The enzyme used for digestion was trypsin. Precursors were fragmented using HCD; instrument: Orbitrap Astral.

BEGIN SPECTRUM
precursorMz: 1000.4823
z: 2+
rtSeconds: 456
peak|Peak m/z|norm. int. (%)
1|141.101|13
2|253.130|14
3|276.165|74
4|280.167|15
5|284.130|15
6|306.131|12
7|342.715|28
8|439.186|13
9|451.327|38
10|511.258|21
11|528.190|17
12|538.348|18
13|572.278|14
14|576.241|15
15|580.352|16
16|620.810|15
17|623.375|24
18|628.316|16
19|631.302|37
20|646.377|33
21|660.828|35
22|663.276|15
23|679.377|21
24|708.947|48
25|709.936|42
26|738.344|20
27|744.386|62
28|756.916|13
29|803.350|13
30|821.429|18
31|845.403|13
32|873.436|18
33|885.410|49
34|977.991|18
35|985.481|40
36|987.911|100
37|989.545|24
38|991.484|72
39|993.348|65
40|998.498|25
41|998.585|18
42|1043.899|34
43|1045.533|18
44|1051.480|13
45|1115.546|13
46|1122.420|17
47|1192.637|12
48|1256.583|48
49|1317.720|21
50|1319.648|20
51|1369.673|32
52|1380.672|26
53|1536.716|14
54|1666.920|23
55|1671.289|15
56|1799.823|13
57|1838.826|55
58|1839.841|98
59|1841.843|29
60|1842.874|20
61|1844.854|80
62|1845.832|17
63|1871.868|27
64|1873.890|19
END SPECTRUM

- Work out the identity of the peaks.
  {"y(2)": 276.165, "precursor-H2O++": 991.484, "y(6)": 744.386, "b(5)": 885.410, "b(8)": 1256.583, "y(5)": 631.302, "b(9)": 1369.673, "b(6)": 998.498, "y(11)": 1319.648, "b(4)": 738.344, "y(7)": 873.436, "y(9)": 1115.546}

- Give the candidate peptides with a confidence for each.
  [TMTpro]-C[Carbamidomethyl]ESGFIEELPEETR 99%

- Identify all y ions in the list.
  y2, y5, y6, y7, y9 and y11.

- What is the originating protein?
  E3 ubiquitin-protein ligase RNF126 (RNF126, Q9BV68), residues 32 to 45.

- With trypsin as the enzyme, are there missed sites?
  Count: 0.

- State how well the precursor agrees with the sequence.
  The calculated m/z comes out at 1000.4837, for an error of -1.4 ppm.